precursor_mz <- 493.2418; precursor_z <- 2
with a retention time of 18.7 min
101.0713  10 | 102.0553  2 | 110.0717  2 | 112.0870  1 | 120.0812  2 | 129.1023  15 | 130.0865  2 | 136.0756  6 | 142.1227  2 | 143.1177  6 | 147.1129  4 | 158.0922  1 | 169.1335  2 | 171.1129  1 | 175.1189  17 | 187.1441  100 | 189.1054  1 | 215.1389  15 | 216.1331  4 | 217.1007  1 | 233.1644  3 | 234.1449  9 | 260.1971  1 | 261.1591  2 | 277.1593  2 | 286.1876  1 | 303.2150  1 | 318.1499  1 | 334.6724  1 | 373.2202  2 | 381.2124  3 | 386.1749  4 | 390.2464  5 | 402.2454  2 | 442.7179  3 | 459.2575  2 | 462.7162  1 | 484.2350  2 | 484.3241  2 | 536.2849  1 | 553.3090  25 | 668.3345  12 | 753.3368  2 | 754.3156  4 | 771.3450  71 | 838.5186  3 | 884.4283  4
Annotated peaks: immonium R-NH3 112.0870; immonium Y 136.0756; y1-NH3 158.0922; y1 175.1189; a2 187.1441; internal-LC-CO 189.1054; b2 215.1389; internal-SK 216.1331; internal-LC 217.1007; y4 2+ 277.1593; y2-NH3 286.1876; y2 303.2150; b3 318.1499; y5 2+ 334.6724; y3-NH3 373.2202; y6 2+ 386.1749; y3 390.2464; y7 2+ 442.7179; precursor-H2O 2+ 484.2350; y4-NH3 536.2849; y4 553.3090; y5 668.3345; y6-H2O 753.3368; y6-NH3 754.3156; y6 771.3450; y7 884.4283
First choice: TLCDYSKR, confident
Mods: none
Elemental formula: C41H68N12O14S
Calculated monoisotopic mass: 984.4699 Da
Precursor mass error: -0.8 ppm
Matched intensity: 80%
Backbone bonds with an ion: 7 of 7
Source protein: Protein arginine N-methyltransferase 5 (PRMT5, O14744)
Location: 194-201
Species: Homo sapiens
Observed mass: 984.469 Da
Residues whose order the peaks leave open: none

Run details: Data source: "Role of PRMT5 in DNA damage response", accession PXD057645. Taxonomy: Homo sapiens. Experimental condition: treatment: untreated. Protein digestion was performed with trypsin. Setup: Orbitrap Exploris 240, HCD.